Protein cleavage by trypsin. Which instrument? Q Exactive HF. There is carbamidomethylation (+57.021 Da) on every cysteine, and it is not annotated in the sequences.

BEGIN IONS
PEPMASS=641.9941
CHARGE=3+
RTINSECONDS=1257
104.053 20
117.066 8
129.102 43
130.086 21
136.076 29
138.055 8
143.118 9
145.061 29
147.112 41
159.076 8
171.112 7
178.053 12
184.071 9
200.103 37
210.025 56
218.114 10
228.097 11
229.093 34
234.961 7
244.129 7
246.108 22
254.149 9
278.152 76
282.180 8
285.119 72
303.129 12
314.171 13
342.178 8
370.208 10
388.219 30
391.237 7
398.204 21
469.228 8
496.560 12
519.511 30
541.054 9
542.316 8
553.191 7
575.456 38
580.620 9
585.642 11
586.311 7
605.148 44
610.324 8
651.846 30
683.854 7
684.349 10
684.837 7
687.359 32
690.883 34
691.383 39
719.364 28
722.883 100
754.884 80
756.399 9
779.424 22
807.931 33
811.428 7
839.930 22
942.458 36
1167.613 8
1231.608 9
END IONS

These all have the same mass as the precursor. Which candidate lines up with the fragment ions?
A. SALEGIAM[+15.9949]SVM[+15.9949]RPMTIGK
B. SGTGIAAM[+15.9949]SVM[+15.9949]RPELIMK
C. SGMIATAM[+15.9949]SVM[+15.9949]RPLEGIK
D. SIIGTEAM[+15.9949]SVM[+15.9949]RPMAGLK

Candidate B. Matches among the b and y ions: 2 for A, 12 for B, 2 for C and 1 for D.

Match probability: 0.99
Peaks accounted for: 104.053: Imm-M | 117.066: a2 | 129.102: y1-H2O | 130.086: y1-NH3 | 145.061: b2 | 147.112: y1 | 218.114: a3 | 228.097: b3-H2O | 246.108: b3 | 278.152: y2 | 285.119: b4-H2O | 303.129: b4 | 391.237: y3 | 398.204: b5-H2O | 610.324: y10²⁺ | 651.846: y11-CH4SO²⁺ | 683.854: y11²⁺ | 719.364: y12²⁺ | 722.883: y13-CH4SO²⁺ | 754.884: y13²⁺ | 779.424: y14-CH4SO²⁺ | 811.428: y14²⁺ | 839.930: y15²⁺